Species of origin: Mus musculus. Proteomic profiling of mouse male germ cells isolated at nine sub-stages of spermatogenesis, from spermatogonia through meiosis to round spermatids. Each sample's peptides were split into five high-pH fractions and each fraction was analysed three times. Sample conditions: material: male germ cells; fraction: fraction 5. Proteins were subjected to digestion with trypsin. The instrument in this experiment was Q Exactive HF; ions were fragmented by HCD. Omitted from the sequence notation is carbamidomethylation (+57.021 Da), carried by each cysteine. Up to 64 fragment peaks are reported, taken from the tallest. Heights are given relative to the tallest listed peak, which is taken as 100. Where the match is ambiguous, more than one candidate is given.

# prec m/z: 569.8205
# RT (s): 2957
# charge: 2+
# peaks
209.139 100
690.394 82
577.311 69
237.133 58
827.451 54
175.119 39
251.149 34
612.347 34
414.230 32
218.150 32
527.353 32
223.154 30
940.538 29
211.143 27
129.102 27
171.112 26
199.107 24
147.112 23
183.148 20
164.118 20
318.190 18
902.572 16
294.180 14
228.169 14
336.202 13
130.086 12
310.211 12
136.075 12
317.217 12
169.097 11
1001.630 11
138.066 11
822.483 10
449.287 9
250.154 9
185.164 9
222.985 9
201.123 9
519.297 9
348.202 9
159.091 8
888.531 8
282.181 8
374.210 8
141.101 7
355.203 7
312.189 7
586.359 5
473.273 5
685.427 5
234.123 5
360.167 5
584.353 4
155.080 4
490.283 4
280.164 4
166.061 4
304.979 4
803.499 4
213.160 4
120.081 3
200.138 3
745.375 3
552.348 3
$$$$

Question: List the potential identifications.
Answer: TPLHLSIMAR - very strong

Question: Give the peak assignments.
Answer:
a2: 171.112
y1: 175.119
b2: 199.107
b3-H2O: 294.180
b3: 312.189
int PLH: 348.202
y3-NH3: 360.167
y7²⁺: 414.230
y4: 490.283
y9²⁺: 519.297
y5: 577.311
y6: 690.394
y7: 827.451
y8: 940.538
Probably mixed in: HVVLYPLVAK (2+), giving y1 147.112, y2 218.150, b2 237.133, y3 317.217, b3 336.202, b4 449.287, y5 527.353, b5 612.347, y7 803.499, b7 822.483, y8 902.572, y9 1001.630